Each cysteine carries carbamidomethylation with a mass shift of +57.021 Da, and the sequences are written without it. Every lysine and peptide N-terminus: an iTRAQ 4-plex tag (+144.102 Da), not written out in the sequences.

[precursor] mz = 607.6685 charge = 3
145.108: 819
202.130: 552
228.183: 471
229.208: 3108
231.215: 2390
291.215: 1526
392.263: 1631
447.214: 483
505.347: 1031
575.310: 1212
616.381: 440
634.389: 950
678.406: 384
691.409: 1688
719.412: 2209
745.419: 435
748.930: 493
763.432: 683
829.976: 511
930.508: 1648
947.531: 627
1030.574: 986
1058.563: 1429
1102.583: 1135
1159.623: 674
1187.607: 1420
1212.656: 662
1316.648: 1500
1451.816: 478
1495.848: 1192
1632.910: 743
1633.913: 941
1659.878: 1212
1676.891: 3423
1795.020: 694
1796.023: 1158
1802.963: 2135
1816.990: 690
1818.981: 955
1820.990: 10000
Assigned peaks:
145.108: tag ion
202.130: b1
291.215: y1
392.263: y2
447.214: b3
505.347: y3
616.381: y4-H2O
634.389: y4
719.412: b4
745.419: y5-H2O
763.432: y5
930.508: b6
1030.574: a7
1058.563: b7
1102.583: y8
1187.607: b8
1316.648: b9
1820.990: p
Likeliest peptide: GMNKPNQEELTK
Match confidence: 99%
Modified residues: only the fixed ones; Formula: C69[13C]9H133N20[15N]3O24S; Intensity explained: 53%; Bond coverage: 9 of 11; Protein's organism: Neisseria gonorrhoeae; Neutral mass: 1819.984 Da; Residues whose order the peaks leave open: M2-N3, P5-N6

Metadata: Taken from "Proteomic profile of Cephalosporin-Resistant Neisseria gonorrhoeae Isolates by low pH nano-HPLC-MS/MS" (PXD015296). The specimen is from Neisseria gonorrhoeae. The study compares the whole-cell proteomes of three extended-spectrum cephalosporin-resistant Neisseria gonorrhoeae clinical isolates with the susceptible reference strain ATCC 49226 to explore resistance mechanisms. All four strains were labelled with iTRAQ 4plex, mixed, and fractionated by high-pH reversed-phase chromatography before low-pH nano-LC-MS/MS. Cells grown 20 h on GC agar, lysed in urea/SDS with sonication, reduced, alkylated, acetone-precipitated, trypsin-digested, iTRAQ 4plex labelled and pooled; high-pH RP fractionation into 12 fractions; nano-LC C18 on Q Exactive. The sample: material: cells; medium: GC agar; time: 20 h growth; extract: whole-cell lysate, tryptic peptides; itraq channels: reference strain ATCC 49226 (114) and three cephalosporin-resistant clinical isolates (115, 116, 117). Proteins were digested with trypsin. Data were collected on Q Exactive.